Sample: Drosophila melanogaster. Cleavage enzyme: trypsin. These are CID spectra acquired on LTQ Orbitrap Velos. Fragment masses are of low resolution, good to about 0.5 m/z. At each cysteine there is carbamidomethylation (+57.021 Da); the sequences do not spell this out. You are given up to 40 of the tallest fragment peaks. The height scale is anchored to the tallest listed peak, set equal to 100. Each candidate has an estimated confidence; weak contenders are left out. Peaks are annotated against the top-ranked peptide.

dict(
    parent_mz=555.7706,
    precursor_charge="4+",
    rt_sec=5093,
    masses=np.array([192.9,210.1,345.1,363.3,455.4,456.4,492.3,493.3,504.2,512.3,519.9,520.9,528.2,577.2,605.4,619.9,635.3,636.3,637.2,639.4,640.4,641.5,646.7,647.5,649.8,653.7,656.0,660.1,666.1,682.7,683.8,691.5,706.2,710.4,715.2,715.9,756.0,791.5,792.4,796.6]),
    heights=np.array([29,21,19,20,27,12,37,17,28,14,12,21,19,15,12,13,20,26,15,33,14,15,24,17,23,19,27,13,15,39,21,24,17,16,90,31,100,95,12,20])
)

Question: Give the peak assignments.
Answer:
  363.3 y3 +TSR
  492.3 y4 +E
  639.4 y5 +F
  710.4 y6 +A
  605.4 b10^2
  656.0 b11^2 +T
  691.5 b12^2 +A
  756.0 b13^2 +E
  791.5 b14^2 +A
  577.2 b15^3 +F
  682.7 b18^3 or b12-H2O^2
  640.4 y5 13C

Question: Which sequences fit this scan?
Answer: LVTHHYDITETAEAFETSR
How sure: 99%
Alternative assignments: none found

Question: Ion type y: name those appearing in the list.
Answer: y3, y4, y5 and y6.

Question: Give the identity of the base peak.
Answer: You are looking at b13^2 at m/z 756.0, which corresponds to the first 13 residues (LVTHHYDITETAE), charge 2+.